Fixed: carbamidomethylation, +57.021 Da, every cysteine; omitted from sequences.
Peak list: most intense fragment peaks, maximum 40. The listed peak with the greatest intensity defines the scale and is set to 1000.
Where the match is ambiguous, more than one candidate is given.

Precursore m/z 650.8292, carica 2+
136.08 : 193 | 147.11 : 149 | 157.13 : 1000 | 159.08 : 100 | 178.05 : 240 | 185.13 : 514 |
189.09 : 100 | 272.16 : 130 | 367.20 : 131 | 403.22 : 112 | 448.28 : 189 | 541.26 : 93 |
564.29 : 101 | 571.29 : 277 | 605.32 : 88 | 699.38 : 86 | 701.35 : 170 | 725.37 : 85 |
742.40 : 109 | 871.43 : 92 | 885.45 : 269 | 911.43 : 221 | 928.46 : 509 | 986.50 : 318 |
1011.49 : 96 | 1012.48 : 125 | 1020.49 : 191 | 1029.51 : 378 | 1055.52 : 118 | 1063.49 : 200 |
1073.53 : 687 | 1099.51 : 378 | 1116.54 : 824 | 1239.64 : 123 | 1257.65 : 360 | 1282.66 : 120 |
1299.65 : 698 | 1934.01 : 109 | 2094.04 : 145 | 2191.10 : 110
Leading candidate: ALSTGEK[Carbamyl]GFGYK - 90%
Formula: C58H89N15O19
Intensity explained: 55%
Bond coverage: 8 of 11
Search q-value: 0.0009
Protein: Peptidyl-prolyl cis-trans isomerase A (PPIA, P62937)
Protein's organism: Homo sapiens
Measured neutral mass: 1299.644 Da
Fragment matches:
136.08 : 193 immonium Y | 147.11 : 149 y1 | 157.13 : 1000 a2 | 159.08 : 100 int(TG) | 178.05 : 240 ? | 185.13 : 514 b2 |
189.09 : 100 int(ST) | 272.16 : 130 b3 | 367.20 : 131 y3 | 403.22 : 112 ? | 448.28 : 189 ? | 541.26 : 93 b6-H2O |
564.29 : 101 ? | 571.29 : 277 y5 | 605.32 : 88 ? | 699.38 : 86 ? | 701.35 : 170 ? | 725.37 : 85 y6-NH3 |
742.40 : 109 y6 | 871.43 : 92 y7 | 885.45 : 269 ? | 911.43 : 221 y8-NH3 | 928.46 : 509 y8 | 986.50 : 318 ? |
1011.49 : 96 y9-H2O | 1012.48 : 125 y9-NH3 | 1020.49 : 191 ? | 1029.51 : 378 y9 | 1055.52 : 118 ? | 1063.49 : 200 ? |
1073.53 : 687 ? | 1099.51 : 378 y10-NH3 | 1116.54 : 824 y10 | 1239.64 : 123 ? | 1257.65 : 360 ? | 1282.66 : 120 ? |
1299.65 : 698 ? | 1934.01 : 109 ? | 2094.04 : 145 ? | 2191.10 : 110 ?

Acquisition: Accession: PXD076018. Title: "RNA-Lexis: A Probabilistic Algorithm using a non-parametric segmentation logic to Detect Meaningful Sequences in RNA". The sample comes from Homo sapiens. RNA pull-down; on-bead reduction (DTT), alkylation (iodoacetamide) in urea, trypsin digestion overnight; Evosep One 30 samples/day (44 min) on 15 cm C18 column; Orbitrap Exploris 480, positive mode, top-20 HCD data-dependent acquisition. Digestion protease: trypsin. For these measurements the instrument was Orbitrap Exploris 480. The peak lists were processed by MaxQuant, which moves fragments of known charge to their 1+ m/z.